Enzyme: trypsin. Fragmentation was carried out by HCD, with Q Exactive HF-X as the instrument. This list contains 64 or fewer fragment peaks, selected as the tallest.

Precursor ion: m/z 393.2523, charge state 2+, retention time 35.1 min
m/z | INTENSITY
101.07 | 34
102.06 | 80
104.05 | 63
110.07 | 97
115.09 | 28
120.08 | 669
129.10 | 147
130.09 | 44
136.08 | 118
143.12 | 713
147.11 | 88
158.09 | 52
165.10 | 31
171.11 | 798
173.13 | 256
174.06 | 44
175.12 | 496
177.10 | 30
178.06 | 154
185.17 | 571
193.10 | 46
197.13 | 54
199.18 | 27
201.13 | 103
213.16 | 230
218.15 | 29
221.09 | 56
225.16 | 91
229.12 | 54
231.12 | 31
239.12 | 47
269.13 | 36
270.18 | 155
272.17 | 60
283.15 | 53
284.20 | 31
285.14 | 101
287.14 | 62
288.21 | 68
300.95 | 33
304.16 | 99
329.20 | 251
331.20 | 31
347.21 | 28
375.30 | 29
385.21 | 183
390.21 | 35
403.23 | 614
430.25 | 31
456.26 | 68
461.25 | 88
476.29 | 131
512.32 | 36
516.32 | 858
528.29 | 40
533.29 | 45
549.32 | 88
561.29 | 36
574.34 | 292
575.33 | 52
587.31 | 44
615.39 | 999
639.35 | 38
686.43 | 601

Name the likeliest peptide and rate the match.
VAVIVER, probability 99%

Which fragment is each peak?
175.12: y1
304.16: y2
403.23: y3
516.32: y4
615.39: y5
686.43: y6
171.11: b2
270.18: b3
158.09: y1-NH3
287.14: y2-NH3
143.12: a2
185.17: int VI-CO
201.13: int VE-CO
213.16: int VI
229.12: int VE
284.20: int AVI
102.06: immonium E